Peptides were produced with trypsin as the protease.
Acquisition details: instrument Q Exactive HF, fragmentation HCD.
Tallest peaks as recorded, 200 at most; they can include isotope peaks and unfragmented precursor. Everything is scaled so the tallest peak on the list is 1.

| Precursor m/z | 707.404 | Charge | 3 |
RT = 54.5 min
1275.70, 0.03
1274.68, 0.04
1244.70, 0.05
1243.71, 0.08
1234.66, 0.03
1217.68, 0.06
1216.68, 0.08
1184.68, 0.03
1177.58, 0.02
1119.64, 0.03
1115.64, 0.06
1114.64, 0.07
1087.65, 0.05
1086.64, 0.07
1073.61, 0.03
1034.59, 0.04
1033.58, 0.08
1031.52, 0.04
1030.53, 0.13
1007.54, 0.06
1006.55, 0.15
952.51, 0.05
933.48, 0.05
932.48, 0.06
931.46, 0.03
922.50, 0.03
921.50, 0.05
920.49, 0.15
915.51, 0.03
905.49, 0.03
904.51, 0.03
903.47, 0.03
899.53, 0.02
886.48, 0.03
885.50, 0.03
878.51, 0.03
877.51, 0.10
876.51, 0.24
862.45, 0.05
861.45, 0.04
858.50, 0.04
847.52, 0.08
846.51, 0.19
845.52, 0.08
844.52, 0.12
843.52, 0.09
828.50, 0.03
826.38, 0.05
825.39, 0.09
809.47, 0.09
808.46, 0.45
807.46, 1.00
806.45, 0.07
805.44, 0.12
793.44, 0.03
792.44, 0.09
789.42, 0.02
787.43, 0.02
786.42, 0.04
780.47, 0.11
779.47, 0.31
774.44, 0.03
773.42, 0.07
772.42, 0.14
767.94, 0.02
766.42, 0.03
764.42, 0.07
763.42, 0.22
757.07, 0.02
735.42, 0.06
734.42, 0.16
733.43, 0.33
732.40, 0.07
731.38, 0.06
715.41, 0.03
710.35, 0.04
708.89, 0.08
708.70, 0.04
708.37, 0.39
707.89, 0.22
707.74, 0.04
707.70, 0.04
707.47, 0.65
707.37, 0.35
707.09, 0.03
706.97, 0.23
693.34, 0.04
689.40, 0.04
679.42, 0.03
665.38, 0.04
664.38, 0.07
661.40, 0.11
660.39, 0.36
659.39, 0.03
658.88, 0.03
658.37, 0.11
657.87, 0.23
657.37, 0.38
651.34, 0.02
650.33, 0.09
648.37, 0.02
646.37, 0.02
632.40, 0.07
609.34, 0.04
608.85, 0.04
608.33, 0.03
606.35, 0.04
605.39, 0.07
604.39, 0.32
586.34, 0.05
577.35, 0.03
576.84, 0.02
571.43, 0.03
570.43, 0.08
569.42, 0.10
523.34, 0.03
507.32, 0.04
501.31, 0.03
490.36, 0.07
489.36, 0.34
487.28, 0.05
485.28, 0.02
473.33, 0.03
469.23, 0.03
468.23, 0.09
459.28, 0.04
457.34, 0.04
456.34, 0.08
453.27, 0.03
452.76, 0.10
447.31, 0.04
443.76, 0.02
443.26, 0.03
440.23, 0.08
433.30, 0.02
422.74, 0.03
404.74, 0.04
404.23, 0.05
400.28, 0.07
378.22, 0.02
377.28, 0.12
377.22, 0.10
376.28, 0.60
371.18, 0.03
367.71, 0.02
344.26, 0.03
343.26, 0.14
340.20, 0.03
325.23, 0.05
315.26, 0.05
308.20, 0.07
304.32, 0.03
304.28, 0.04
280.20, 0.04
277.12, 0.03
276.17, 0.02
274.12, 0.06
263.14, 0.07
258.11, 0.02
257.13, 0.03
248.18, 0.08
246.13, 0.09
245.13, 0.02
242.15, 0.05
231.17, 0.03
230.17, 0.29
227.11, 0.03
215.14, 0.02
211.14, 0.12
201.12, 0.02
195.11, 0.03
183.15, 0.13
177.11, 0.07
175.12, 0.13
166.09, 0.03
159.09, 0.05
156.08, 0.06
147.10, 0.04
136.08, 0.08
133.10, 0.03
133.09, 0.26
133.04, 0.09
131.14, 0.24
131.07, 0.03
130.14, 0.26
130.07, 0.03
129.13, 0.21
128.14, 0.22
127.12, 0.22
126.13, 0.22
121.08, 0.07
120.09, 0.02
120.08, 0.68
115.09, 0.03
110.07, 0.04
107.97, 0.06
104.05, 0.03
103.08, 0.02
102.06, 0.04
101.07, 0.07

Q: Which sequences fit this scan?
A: {"[TMT6plex]-IGPYFPPLC[Carbamidomethyl]LEDLK[TMT6plex]": "near certain"}

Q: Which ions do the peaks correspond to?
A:
102.06 → immonium E
120.08 → immonium F
121.08 → immonium F iso1
126.13 → reporter
127.12 → reporter
128.14 → reporter
129.13 → reporter
130.14 → reporter
131.14 → reporter
133.04 → immonium C(cam)
136.08 → immonium Y
183.15 → internal PL-28
195.11 → internal PP
211.14 → internal PL
230.17 → tag ion
231.17 → tag ion iso1
245.13 → internal FP
246.13 → internal LC[Carbamidomethyl]-28
274.12 → internal LC[Carbamidomethyl]
308.20 → internal PPL
315.26 → a1
343.26 → b1
344.26 → b1 iso1
376.28 → y1
377.28 → y1 iso1
400.28 → b2
468.23 → internal PPLC[Carbamidomethyl]
469.23 → internal PPLC[Carbamidomethyl] iso1
489.36 → y2
490.36 → y2 iso1
604.39 → y3
605.39 → y3 iso1
608.85 → y8^2+
609.34 → y8^2+ iso1
632.40 → a4
648.37 → y9-18^2+
657.37 → y9^2+
657.87 → y9^2+ iso1
660.39 → b4
661.40 → b4 iso1
710.35 → internal PPLC[Carbamidomethyl]LE
715.41 → y4-18
733.43 → y4
779.47 → a5
780.47 → a5 iso1
807.46 → b5
808.46 → b5 iso1
809.47 → b5 iso2
828.50 → y5-18
846.51 → y5
847.52 → y5 iso1
904.51 → b6
1006.55 → y6
1114.64 → b8
1115.64 → b8 iso1
1119.64 → y7
1216.68 → y8
1217.68 → y8 iso1
1274.68 → b9

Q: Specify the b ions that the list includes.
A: b1, b2, b4, b5, b6, b8 and b9.

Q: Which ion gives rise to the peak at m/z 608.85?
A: m/z 608.85 is assigned as y8^2+, that is, the last 8 residues (PLCLEDLK), charge 2+.